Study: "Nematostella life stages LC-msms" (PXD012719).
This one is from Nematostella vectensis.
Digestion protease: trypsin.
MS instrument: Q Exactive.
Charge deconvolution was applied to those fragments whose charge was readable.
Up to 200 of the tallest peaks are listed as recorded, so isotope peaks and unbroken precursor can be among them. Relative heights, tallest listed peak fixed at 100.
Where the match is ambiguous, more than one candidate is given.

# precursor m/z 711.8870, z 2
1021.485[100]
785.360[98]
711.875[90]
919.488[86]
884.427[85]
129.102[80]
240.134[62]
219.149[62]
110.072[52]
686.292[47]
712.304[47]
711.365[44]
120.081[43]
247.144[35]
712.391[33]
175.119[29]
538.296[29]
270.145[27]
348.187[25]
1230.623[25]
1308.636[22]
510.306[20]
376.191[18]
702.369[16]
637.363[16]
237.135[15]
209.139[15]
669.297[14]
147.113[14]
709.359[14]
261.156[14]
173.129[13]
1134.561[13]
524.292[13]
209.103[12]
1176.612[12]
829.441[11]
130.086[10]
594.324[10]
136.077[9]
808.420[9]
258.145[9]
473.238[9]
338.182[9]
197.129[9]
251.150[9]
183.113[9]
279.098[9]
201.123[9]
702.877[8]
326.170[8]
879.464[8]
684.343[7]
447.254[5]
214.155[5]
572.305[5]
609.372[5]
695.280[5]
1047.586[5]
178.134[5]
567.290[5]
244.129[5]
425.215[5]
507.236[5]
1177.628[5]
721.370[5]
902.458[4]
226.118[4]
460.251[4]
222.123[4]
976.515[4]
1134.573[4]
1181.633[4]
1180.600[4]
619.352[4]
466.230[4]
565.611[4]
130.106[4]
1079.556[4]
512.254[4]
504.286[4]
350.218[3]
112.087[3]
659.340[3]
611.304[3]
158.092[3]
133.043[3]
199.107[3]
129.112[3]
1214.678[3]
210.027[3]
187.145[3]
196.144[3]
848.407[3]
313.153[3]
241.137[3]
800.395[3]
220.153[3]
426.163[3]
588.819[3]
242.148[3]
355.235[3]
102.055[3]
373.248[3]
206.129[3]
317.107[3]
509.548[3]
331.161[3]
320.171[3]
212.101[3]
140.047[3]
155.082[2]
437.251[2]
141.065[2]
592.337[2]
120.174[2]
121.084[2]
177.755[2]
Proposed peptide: FVEKPEVFVSNK
Reliability: 99%
Modifications: none | Formula: C67H103N15O19 | Precursor error: +2.8 ppm | Matched intensity: 31% | Cleavages seen: 8 of 11 | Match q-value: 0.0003 | From protein: mannose-1-phosphate guanylyltransferase (NEMVEDRAFT_v1g162365, A7RT58) | Position in protein: 159-170 | Organism: Nematostella vectensis | Stretches of unproven order: F1-V2, P5-V7
Marked peaks:
102.06: immonium E
120.08: immonium F
121.08: immonium F iso1
129.10: y1-H2O
130.09: y1-NH3
130.11: y1-H2O iso1
147.11: y1
219.15: a2
220.15: a2 iso1
244.13: y2-NH3
247.14: b2
261.16: y2
326.17: int. PEV
331.16: y3-NH3
348.19: y3
376.19: b3
447.25: y4
460.25: y8++
473.24: int. PEVF
504.29: b4
524.29: y9++
538.30: b9++
572.31: int. PEVFV
588.82: y10++
594.32: y5
659.34: int. PEVFVS
829.44: b7
902.46: y8-NH3
919.49: y8
976.52: b8
1047.59: y9
1176.61: y10